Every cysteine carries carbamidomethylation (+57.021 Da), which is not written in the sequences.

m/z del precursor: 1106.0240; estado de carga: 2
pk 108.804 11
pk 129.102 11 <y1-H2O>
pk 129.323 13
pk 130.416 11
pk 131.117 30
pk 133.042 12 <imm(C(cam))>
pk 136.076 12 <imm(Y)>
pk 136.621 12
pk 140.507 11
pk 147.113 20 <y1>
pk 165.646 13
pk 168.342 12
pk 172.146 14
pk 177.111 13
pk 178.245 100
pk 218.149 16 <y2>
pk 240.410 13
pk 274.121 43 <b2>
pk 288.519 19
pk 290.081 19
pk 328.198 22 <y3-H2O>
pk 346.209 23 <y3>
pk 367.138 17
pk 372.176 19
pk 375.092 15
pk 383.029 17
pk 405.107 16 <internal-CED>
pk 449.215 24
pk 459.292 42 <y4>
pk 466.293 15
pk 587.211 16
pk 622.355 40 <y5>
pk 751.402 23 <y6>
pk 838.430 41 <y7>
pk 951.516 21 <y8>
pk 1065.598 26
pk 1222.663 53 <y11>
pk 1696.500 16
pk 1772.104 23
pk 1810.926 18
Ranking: {"LCEDDENLGTLLSEYLQAK": "near certain, 99%"}
PTMs: only the fixed ones; Precursor error: -3.5 ppm; Backbone bonds with an ion: 10 of 18; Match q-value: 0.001; Termini: one end was not made by the enzyme

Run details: The biological material was derived from Prevotella intermedia ATCC 25611 = DSM 20706. The sample: strain: ATCC 25611. The digest was prepared with trypsin. The mass spectrometer used for acquisition was Orbitrap Fusion Lumos.